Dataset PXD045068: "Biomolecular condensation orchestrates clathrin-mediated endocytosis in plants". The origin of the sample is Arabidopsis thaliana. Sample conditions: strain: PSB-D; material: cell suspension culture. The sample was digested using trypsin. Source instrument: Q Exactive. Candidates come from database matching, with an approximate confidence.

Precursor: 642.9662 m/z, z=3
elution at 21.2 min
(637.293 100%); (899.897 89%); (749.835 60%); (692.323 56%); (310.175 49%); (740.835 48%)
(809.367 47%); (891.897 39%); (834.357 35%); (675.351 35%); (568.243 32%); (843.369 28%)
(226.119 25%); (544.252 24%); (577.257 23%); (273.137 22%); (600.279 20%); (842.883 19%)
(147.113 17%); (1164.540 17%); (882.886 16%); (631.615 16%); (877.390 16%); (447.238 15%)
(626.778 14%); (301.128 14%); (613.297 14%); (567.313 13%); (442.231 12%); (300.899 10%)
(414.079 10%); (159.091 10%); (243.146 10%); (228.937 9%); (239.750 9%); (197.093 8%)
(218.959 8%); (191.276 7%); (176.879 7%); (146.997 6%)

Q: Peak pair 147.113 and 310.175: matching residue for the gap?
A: Observed difference: 163.062. Matching residue: tyrosine (Y). Residue mass: 163.063.

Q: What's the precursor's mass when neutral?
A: Applying (m/z − 1.00728) × 3 yields 1925.877 Da.

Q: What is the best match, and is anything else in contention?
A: KNWDGTGGNNHAVEHYK 99%

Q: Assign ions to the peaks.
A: 147.11 [y1]; 310.18 [y2]; 447.24 [y3]; 675.35 [y5]; 442.23 [y7²⁺]; 613.30 [y11²⁺]; 692.32 [y13²⁺]; 749.84 [y14²⁺]; 842.88 [y15²⁺]; 899.90 [y16²⁺]; 243.15 [b2]; 544.25 [b4]; 626.78 [b12²⁺]; 740.84 [b14²⁺]; 809.37 [b15²⁺]; 834.36 [y15-NH3²⁺]; 226.12 [b2-NH3]; 637.29 [prec-NH3³⁺]; 273.14 [NW-CO internal]; 301.13 [NW internal]; 159.09 [W immonium]

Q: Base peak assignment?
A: m/z 637.293 is assigned as prec-NH3³⁺, that is, the whole peptide after loss of ammonia.

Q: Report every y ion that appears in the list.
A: y1, y2, y3, y5, y7, y11, y13, y14, y15 and y16.

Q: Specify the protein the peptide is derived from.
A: Ubiquitin carboxyl-terminal hydrolase 14 (UBP14, Q8L6Y1), residues 203 to 219 (not unique: other genes encoding it, 3).